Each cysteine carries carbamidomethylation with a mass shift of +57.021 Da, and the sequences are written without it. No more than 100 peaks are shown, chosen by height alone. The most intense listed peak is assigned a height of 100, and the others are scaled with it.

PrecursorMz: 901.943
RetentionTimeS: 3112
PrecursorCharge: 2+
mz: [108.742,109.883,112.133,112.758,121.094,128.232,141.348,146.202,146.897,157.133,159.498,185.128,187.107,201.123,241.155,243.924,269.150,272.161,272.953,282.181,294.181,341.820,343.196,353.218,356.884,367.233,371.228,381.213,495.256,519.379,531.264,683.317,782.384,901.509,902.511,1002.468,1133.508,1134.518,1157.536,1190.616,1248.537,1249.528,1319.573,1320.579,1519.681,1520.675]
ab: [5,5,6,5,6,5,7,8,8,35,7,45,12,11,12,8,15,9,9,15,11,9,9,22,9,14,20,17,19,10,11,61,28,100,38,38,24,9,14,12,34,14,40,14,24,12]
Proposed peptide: AIVSLADMGYVGMNSFK
Posterior probability: 99%
PTMs: none | Backbone bonds with an ion: 12 of 16 | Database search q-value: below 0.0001 | Order taken from the database: A1-I2, G9-Y10, G12-M13, F16-K17
Peak assignments:
683.317: y6+
185.128: b2+
1319.573: y12+
1002.468: y9+
157.133: a2+
1248.537: y11+
782.384: y7+
1133.508: y10+
1519.681: y14+
353.218: b4-H2O+
371.228: b4+
495.256: y4+
381.213: y3+
1320.579: y12+ M+1
1520.675: y14+ M+1
187.107: internal-VS
294.181: y2+
201.123: internal-SL
1134.518: y10+ M+1
272.161: internal-SLA

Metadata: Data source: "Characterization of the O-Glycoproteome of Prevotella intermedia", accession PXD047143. The sample originates from Prevotella intermedia ATCC 25611 = DSM 20706. Recorded for this sample: strain: ATCC 25611. Digestion protease: trypsin. Instrument of acquisition: Orbitrap Fusion Lumos.